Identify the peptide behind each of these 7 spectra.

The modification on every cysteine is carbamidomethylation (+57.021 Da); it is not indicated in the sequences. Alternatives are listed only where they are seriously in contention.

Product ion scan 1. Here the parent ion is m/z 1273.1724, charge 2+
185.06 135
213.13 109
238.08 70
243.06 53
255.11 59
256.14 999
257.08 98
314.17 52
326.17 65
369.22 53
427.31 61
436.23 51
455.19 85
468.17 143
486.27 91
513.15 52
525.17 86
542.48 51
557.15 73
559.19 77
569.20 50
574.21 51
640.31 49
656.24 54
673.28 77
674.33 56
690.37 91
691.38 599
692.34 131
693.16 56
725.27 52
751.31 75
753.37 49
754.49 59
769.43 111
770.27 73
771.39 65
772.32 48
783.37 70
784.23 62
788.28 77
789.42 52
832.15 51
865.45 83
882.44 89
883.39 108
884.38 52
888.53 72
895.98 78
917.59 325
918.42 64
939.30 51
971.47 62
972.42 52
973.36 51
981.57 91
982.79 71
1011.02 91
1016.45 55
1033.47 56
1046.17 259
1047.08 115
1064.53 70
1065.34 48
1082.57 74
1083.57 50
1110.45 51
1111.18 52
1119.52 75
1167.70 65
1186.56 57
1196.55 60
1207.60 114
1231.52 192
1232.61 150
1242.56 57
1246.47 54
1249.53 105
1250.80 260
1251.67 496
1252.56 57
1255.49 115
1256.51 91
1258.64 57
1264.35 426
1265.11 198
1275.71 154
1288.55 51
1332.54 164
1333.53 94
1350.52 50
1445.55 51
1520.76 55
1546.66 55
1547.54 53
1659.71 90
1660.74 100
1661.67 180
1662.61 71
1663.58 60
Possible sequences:
* VLLEAGEGLVTITPTTGSDGR[+10.0083]PDAR[+10.0083]	0.99
Monoisotopic mass: 2544.3298 Da
Identified fragments: 185.06 = y1 | 213.13 = b2 | 238.08 = y2-H2O | 256.14 = y2 | 326.17 = b3 | 427.31 = a4 | 455.19 = b4 | 468.17 = y4 | 673.28 = y6-H2O | 691.38 = y6 | 692.34 = y6 13C | 751.31 = b8-H2O | 769.43 = b8 | 788.28 = y7-H2O | 865.45 = b9-NH3 | 882.44 = b9 | 917.59 = y18²⁺ | 981.57 = b10 | 1033.47 = y10-H2O | 1046.17 = y21²⁺ | 1064.53 = b11-H2O | 1065.34 = b11-H2O 13C | 1082.57 = b11 | 1083.57 = b11 13C | 1231.52 = y12-H2O | 1232.61 = y12-H2O 13C | 1249.53 = y12 | 1264.35 = p-H2O²⁺ | 1332.54 = y13-H2O | 1333.53 = y13-H2O 13C | 1546.66 = y15-H2O | 1547.54 = y15-H2O 13C

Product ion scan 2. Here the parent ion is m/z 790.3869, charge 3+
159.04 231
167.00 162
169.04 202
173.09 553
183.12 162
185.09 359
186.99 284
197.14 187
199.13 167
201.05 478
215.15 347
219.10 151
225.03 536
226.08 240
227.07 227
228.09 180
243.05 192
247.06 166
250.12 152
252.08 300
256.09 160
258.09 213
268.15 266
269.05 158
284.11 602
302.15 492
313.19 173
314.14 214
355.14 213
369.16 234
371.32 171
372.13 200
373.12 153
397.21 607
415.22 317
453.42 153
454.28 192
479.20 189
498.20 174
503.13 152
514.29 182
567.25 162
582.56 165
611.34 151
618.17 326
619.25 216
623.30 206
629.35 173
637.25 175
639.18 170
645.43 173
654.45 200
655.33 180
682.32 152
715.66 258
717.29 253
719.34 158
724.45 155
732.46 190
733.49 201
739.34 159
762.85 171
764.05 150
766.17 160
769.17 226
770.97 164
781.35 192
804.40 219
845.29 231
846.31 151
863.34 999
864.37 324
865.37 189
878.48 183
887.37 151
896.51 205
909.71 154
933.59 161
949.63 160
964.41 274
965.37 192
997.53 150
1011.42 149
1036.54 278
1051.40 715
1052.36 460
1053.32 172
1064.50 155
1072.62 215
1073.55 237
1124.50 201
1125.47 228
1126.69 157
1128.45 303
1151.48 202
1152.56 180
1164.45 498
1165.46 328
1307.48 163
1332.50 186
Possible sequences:
* SHM[+15.9949]MDVQGSTQDSAIK[+8.0142]DFVLK[+8.0142]	0.95
* SHMM[+15.9949]DVQGSTQDSAIK[+8.0142]DFVLK[+8.0142]	0.05
Monoisotopic mass: 2368.1374 Da
Identified fragments (first sequence): 225.03 = b2 | 250.12 = y2-H2O | 252.08 = b4²⁺ | 268.15 = y2 | 372.13 = b3 | 503.13 = b4 | 514.29 = y4 | 611.34 = y5-H2O | 618.17 = b5 | 629.35 = y5 | 717.29 = b6 | 762.85 = y14²⁺ | 845.29 = b7 | 846.31 = b7 13C | 878.48 = y7 | 949.63 = y8 | 1036.54 = y9 | 1051.40 = b19²⁺

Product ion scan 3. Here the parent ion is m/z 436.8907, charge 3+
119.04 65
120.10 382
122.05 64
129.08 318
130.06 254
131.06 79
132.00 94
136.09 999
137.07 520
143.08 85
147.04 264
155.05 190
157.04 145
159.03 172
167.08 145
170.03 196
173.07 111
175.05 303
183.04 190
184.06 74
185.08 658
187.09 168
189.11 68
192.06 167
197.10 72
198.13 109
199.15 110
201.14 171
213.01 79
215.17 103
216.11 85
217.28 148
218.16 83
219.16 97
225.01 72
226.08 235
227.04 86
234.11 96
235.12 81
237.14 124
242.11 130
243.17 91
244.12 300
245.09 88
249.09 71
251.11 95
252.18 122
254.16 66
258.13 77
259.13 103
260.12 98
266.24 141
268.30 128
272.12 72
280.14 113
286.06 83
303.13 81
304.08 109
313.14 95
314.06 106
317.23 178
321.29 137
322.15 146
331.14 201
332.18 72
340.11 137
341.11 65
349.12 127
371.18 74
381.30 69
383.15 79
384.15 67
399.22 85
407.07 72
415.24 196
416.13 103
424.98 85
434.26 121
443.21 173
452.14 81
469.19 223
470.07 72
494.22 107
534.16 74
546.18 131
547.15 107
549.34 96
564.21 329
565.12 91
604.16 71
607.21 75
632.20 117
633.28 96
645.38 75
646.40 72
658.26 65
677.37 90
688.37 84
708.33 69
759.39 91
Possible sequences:
* PQNEYIELHR[+10.0083]	0.99
Monoisotopic mass: 1307.6498 Da
Identified fragments: 136.09 = immonium Y | 167.08 = y1-H2O | 185.08 = y1 | 198.13 = a2 | 226.08 = b2 | 322.15 = y2 | 340.11 = b3 | 452.14 = b4-NH3 | 469.19 = b4 | 470.07 = b4 13C | 494.22 = b8²⁺ | 564.21 = y4 | 565.12 = y4 13C | 632.20 = b5 | 677.37 = y5

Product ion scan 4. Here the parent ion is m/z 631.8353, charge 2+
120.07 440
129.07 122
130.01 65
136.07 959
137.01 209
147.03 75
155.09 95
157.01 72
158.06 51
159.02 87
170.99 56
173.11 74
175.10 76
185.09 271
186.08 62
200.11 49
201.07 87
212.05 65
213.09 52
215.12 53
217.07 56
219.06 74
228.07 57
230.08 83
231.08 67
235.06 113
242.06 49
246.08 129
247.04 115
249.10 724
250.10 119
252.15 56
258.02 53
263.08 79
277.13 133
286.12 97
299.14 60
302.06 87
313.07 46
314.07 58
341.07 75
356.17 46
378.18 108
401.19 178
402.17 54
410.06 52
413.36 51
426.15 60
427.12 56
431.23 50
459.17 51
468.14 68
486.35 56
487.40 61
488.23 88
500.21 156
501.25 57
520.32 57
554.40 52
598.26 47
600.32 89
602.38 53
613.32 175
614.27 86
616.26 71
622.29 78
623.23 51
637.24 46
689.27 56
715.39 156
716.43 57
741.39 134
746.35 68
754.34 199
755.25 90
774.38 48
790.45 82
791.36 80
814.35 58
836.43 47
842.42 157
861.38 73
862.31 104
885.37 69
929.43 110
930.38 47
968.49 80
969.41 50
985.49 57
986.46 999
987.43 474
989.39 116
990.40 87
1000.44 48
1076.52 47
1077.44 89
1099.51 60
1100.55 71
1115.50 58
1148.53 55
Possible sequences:
* YLGSTQLVSER[+10.0083]	0.99
Monoisotopic mass: 1261.6542 Da
Identified fragments: 185.09 = y1 | 249.10 = a2 | 277.13 = b2 | 314.07 = y2 | 401.19 = y3 | 402.17 = y3 13C | 500.21 = y4 | 501.25 = y4 13C | 613.32 = y5 | 614.27 = y5 13C | 622.29 = a6 | 741.39 = y6 | 746.35 = b7-NH3 | 842.42 = y7 | 862.31 = b8 | 929.43 = y8 | 930.38 = y8 13C | 968.49 = y9-H2O | 986.46 = y9 | 987.43 = y9 13C | 1099.51 = y10

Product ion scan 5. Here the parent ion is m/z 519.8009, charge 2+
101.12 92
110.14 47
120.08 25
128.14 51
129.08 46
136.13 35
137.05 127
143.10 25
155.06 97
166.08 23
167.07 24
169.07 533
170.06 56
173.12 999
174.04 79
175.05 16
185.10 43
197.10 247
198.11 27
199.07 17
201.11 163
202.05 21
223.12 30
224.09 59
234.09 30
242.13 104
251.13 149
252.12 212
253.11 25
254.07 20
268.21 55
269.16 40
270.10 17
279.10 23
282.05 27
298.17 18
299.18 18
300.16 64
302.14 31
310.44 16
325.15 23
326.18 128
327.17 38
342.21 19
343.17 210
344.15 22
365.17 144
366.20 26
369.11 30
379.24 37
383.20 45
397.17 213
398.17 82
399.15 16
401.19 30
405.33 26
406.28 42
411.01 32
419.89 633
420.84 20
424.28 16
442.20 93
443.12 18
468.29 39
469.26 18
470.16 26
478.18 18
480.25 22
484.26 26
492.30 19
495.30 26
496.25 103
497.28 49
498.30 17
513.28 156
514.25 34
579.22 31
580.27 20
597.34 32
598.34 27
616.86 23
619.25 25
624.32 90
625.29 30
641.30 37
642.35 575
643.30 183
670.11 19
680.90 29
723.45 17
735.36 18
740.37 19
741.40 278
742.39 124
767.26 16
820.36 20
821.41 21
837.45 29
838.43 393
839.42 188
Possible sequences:
* TVPVEAVTSK[+8.0142]	0.99
Monoisotopic mass: 1037.5848 Da
Identified fragments: 137.05 = y1-H2O | 155.06 = y1 | 173.12 = a2 | 201.11 = b2 | 224.09 = y2-H2O | 242.13 = y2 | 325.15 = y3-H2O | 326.18 = y3-NH3 | 343.17 = y3 | 379.24 = b4-H2O | 397.17 = b4 | 398.17 = b4 13C | 419.89 = y8²⁺ | 442.20 = y4 | 443.12 = y4 13C | 495.30 = y5-H2O | 496.25 = y5-NH3 | 513.28 = y5 | 514.25 = y5 13C | 579.22 = b6-H2O | 597.34 = b6 | 624.32 = y6-H2O | 642.35 = y6 | 643.30 = y6 13C | 741.40 = y7 | 742.39 = y7 13C | 821.41 = y8-NH3 | 838.43 = y8 | 839.42 = y8 13C

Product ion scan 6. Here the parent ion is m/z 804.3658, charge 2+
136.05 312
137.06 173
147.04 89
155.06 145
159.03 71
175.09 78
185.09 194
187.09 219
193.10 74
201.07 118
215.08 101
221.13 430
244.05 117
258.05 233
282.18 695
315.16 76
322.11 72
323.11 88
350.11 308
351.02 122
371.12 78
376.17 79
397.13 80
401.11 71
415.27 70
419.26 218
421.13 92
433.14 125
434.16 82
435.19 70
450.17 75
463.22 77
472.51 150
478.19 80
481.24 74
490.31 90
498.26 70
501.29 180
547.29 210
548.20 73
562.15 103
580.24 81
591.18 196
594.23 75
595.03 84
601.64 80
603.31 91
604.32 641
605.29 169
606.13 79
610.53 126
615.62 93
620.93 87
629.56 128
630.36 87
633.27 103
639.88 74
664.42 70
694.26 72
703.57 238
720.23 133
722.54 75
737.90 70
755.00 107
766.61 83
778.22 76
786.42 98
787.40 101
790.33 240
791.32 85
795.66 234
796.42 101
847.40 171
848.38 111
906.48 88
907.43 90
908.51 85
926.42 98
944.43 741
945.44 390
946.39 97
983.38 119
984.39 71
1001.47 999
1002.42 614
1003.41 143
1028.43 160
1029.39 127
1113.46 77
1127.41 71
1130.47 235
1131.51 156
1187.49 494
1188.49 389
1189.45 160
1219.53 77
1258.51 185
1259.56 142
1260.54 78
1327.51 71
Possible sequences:
* YGEAGEGPGWGGAHPR[+10.0083]	0.99
Monoisotopic mass: 1606.7152 Da
Identified fragments: 159.03 = immonium W | 185.09 = y1 | 193.10 = a2 | 221.13 = b2 | 282.18 = y2 | 322.11 = a3 | 350.11 = b3 | 401.11 = y3-H2O | 419.26 = y3 | 421.13 = b4 | 450.17 = a5 | 478.19 = b5 | 490.31 = y4 | 501.29 = y10²⁺ | 547.29 = y5 | 548.20 = y5 13C | 594.23 = y12²⁺ | 604.32 = y6 | 605.29 = y6 13C | 694.26 = y14²⁺ | 790.33 = y7 | 791.32 = y7 13C | 847.40 = y8 | 848.38 = y8 13C | 944.43 = y9 | 945.44 = y9 13C | 1001.47 = y10 | 1002.42 = y10 13C | 1113.46 = y11-NH3 | 1130.47 = y11 | 1131.51 = y11 13C | 1187.49 = y12 | 1188.49 = y12 13C | 1258.51 = y13 | 1259.56 = y13 13C

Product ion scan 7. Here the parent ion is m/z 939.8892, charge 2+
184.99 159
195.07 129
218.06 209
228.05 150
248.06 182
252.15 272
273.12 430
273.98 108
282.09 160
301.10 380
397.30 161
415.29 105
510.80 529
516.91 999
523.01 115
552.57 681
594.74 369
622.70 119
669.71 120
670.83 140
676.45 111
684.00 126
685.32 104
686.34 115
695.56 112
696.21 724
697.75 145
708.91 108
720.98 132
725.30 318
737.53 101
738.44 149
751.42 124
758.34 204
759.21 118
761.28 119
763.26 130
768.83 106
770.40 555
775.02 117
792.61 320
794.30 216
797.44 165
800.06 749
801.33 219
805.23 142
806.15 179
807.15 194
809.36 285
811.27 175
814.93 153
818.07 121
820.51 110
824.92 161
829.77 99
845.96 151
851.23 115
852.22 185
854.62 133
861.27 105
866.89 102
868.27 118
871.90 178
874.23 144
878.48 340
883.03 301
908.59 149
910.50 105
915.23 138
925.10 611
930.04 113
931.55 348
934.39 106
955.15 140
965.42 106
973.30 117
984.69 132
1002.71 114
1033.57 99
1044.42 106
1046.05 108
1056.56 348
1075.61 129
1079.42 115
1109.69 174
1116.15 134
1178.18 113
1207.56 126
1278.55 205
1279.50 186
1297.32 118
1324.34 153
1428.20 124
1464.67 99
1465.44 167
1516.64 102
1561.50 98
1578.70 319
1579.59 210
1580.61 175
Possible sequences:
* HYNGEAYEDDEHHPR[+10.0083]	0.99
Monoisotopic mass: 1877.7593 Da
Identified fragments: 184.99 = y1 | 273.12 = a2 | 282.09 = y2 | 301.10 = b2 | 397.30 = b3-H2O | 415.29 = b3 | 523.01 = y8²⁺ | 685.32 = y5 | 800.06 = y6 | 915.23 = y7 | 1044.42 = y8 | 1079.42 = b9 | 1207.56 = y9 | 1278.55 = y10 | 1279.50 = y10 13C | 1464.67 = y12 | 1578.70 = y13

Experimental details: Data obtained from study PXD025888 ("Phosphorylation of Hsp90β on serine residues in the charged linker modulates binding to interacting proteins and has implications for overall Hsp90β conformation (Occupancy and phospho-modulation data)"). Species sampled: Homo sapiens. Instrument for these spectra: Orbitrap Fusion. Fragments were measured at unit resolution, so match them within 0.5 m/z.